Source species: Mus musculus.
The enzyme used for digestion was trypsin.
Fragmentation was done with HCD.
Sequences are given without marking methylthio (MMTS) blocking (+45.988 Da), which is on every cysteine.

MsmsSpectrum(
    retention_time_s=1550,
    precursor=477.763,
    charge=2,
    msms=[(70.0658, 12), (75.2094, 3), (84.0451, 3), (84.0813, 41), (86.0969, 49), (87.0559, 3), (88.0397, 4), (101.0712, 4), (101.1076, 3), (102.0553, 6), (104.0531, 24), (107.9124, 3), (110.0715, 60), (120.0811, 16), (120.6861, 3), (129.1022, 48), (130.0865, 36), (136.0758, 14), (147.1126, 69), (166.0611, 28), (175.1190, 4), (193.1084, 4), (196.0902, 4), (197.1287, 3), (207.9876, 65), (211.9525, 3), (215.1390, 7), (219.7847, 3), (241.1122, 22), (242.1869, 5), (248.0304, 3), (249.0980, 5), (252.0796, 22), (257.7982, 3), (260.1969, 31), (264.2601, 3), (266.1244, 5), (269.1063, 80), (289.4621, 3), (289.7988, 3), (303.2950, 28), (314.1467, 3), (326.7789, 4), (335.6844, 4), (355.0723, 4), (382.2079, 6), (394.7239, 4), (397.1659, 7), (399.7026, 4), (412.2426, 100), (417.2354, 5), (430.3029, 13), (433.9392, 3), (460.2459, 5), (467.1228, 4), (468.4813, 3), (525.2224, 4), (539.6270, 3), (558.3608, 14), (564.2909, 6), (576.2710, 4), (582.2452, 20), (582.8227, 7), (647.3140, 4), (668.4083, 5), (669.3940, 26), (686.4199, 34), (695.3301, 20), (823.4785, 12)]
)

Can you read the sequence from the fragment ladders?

Precursor record: m/z 477.763 | charge 2+ | neutral mass 953.511 Da.

The y series is read from the C-terminus and starts from water plus a proton (19.018):
y1 147.1126: +128.0948 = K
y2 260.1969: +113.0843 = L/I
y4 430.3029: +170.1060 = a gap that fits A + V, or G + L/I (order open)
y5 558.3608: +128.0579 = Q
y6 686.4199: +128.0591 = Q
y7 823.4785: +137.0586 = H
From: last y ion; to: whole peptide (MH+); difference: 131.04 = M

For the b series, read from the N-terminus and start from a proton (1.007):
b2 269.1063: +268.0990 = a gap that fits H + M (order open)
b3 397.1659: +128.0596 = Q
b4 525.2224: +128.0565 = Q
b5 582.2452: +57.0228 = G
b6 695.3301: +113.0849 = L/I
Spacing between the final b ion and MH+ minus water: 241.18 = a gap that fits K + L/I (order open)

It matches MHQQGILK, which is 953.512 Da by calculation. The masses do not tell L from I, so that choice is not read from the ladders.

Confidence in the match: 0.99
Peak labels: 147.1126 (y1) | 260.1969 (y2) | 430.3029 (y4) | 558.3608 (y5) | 686.4199 (y6) | 823.4785 (y7) | 412.2426 (y7^2) | 269.1063 (b2) | 397.1659 (b3) | 525.2224 (b4) | 582.2452 (b5) | 695.3301 (b6) | 129.1022 (y1-H2O) | 130.0865 (y1-NH3) | 242.1869 (y2-H2O) | 669.3940 (y6-NH3) | 241.1122 (a2) | 266.1244 (internal HQ) | 314.1467 (internal QQG) | 84.0451 (Imm-Q-NH3) | 84.0813 (Imm-K-NH3) | 86.0969 (Imm-L/I) | 101.0712 (Imm-Q) | 101.1076 (Imm-K) | 104.0531 (Imm-M) | 110.0715 (Imm-H)